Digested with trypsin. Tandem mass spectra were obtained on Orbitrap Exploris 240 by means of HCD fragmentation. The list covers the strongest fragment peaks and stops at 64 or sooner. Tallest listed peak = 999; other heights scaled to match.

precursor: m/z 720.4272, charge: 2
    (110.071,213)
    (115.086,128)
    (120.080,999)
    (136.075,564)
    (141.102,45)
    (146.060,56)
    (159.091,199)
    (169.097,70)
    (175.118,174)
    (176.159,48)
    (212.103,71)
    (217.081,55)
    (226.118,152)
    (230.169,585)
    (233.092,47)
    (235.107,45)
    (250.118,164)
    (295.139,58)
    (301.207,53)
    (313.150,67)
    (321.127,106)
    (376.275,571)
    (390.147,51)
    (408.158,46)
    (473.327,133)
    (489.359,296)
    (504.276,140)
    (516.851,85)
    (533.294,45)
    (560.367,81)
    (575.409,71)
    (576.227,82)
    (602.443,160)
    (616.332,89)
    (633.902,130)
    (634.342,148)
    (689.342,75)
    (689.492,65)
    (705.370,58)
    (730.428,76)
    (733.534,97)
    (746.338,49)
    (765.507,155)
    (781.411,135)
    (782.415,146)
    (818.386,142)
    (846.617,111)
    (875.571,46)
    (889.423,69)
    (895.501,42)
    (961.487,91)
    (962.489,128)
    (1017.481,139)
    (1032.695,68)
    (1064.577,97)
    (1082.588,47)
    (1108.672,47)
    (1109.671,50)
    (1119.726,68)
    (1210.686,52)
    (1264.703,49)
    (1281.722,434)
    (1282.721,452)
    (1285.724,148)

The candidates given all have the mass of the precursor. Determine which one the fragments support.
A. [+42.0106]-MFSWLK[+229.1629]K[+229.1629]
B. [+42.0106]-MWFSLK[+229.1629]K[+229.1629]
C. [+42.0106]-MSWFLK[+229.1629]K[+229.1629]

A: [+42.0106]-MFSWLK[+229.1629]K[+229.1629].

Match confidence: 99%
Peaks accounted for: 120.080 is Imm-F, 159.091 is Imm-W, 230.169 is whole tag, 321.127 is b2, 376.275 is y1, 390.147 is b3-H2O, 408.158 is b3, 516.851 is y4²⁺, 560.367 is y5²⁺, 576.227 is b4-H2O, 633.902 is y6²⁺, 733.534 is y2, 846.617 is y3, 1032.695 is y4, 1064.577 is b6, 1119.726 is y5
Probably mixed in: [+229.1629]-AMTTFLSTLGAQC[+57.0215]VIASR (3+), giving 175.118 is y1, 533.294 is b3, 634.342 is b4, 705.370 is y6, 781.411 is b5, 961.487 is y9